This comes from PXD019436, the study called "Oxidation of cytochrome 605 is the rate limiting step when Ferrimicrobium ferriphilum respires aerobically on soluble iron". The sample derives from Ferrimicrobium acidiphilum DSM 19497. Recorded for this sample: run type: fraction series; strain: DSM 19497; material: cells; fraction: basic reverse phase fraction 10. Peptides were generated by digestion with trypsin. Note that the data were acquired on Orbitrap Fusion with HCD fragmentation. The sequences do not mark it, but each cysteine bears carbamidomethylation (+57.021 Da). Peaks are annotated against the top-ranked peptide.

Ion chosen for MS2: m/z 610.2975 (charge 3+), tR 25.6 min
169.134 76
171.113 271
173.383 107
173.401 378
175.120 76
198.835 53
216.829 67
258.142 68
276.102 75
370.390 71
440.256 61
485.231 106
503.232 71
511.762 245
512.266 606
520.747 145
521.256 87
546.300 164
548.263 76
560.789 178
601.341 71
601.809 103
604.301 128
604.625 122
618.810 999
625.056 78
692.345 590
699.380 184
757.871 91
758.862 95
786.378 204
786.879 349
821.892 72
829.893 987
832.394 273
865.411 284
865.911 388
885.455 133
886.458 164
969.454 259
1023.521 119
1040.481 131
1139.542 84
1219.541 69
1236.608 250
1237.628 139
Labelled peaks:
175.120 → y1
546.300 → y6
832.394 → y9
969.454 → y10
485.231 → y10++
1040.481 → y11
520.747 → y11++
1139.542 → y12
1236.608 → y13
618.810 → y13++
692.345 → y14++
757.871 → y15++
786.378 → y16++
829.893 → y17++
865.411 → y18++
171.113 → b2
258.142 → b3
604.301 → precursor-H2O+++
604.625 → precursor-NH3+++
276.102 → internal SGM
786.879 → y16++ isotope
865.911 → y18++ isotope
Call: VASGMFPVAHGNDGGGSIR
Chance of being right: 99%
PTMs: none; Formula: C77H121N25O25S; Precursor error: +1.1 ppm; Explained intensity: 65%; Cleavages seen: 12 of 18; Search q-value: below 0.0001; Precursor neutral mass: 1827.871 Da; Peptide ends: one end was not made by the enzyme; Order not shown by the fragments: G11-D13, G14-I18